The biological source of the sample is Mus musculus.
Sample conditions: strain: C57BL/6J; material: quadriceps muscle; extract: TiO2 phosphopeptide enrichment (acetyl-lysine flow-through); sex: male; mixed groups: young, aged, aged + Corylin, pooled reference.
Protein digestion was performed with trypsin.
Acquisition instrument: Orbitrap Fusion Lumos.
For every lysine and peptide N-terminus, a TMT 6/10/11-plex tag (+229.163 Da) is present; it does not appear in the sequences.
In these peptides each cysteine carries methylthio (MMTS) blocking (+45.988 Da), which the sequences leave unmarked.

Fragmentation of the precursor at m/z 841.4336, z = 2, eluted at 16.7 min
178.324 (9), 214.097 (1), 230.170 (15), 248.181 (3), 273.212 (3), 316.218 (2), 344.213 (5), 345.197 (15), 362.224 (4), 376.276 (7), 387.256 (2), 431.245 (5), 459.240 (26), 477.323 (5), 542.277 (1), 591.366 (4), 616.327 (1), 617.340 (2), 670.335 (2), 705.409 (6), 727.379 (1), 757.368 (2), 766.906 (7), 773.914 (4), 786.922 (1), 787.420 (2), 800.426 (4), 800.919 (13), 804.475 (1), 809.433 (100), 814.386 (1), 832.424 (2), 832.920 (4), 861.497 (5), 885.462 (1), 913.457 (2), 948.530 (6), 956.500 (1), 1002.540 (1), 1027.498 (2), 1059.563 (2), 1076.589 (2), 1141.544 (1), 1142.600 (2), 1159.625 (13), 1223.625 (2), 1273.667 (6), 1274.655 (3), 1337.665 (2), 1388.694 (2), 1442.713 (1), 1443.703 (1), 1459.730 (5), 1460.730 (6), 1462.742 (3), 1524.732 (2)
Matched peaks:
ion	m/z
precursor-CH4SO^2+	809.433
b(2)	459.240
b(1)	345.197
whole tag	230.170
y(9)-CH4SO	1159.625
y(1)	376.276
y(10)-CH4SO	1273.667
y(4)	705.409
y(7)	948.530
y(2)	477.323
y(6)	861.497
y(3)	591.366
precursor-NH3^2+	832.920
y(8)	1076.589
y(9)	1223.625
b(4)-CH4SO	670.335
y(8)-NH3	1059.563
b(7)-CH4SO	913.457
precursor-H2O^2+	832.424
b(5)-CH4SO	757.368
b(8)-CH4SO	1027.498
y(10)	1337.665
b(3)-CH4SO	542.277
b(9)-CH4SO	1141.544
b(6)-CH4SO	814.386
y(5)	804.475
What it could be: {"N[Deamidated]NM[Oxidation]QSGVNNTK": 0.85, "NN[Deamidated]M[Oxidation]QSGVNNTK": 0.10}
Too few site-determining ions to place the modification firmly.
PTMs: deamidation on N1 and oxidation on M3 | Calculated monoisotopic mass: 1680.8507 Da | Protein: NADH dehydrogenase [ubiquinone] iron-sulfur protein 4, mitochondrial (Ndufs4, Q9CXZ1) | Protein positions: 85-95 | Observed mass: 1680.853 Da | Stretches of unproven order: none